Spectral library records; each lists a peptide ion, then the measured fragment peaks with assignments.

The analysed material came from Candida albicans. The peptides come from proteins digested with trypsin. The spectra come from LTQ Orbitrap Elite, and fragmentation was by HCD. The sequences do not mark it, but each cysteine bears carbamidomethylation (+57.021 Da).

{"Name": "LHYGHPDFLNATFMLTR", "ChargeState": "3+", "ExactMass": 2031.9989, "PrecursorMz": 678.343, "productMz": [104.054, 110.072, 120.082, 129.103, 130.087, 136.077, 147.114, 158.093, 166.062, 169.135, 171.114, 173.130, 175.120, 185.166, 200.141, 201.125, 213.088, 215.140, 217.137, 223.157, 228.136, 233.167, 234.125, 244.167, 251.152, 283.145, 299.141, 327.136, 329.188, 354.150, 358.151, 360.158, 383.723, 385.258, 410.693, 442.281, 470.230, 484.227, 509.316, 520.297, 522.318, 580.304, 608.296, 614.330, 667.365, 680.369, 695.343, 707.341, 761.399, 762.402, 766.441, 768.425, 826.507, 839.451, 867.446, 881.468, 924.468, 925.466, 953.494, 1025.513, 1026.514, 1030.530, 1125.583, 1425.722], "height": [61, 439, 362, 175, 57, 999, 104, 52, 103, 77, 60, 64, 202, 56, 71, 119, 101, 56, 60, 71, 273, 63, 99, 149, 233, 53, 564, 183, 57, 87, 97, 88, 97, 212, 149, 167, 91, 110, 59, 91, 108, 53, 74, 95, 139, 161, 75, 80, 114, 173, 662, 160, 91, 108, 64, 129, 82, 209, 148, 110, 298, 58, 64, 54], "label": ["imm(M)", "imm(H)", "imm(F)", "", "", "imm(Y)", "", "y1-NH3", "", "", "", "", "y1", "", "", "", "", "", "", "a2", "", "", "", "", "b2", "", "", "", "", "", "internal HYG", "internal PDF", "", "", "b7^2", "", "", "b8^2", "", "y4", "", "a5", "b5", "", "y5", "", "", "", "", "", "", "", "", "y7", "", "", "", "", "y8", "", "", "", "", "y12"]}
Certainty: 99%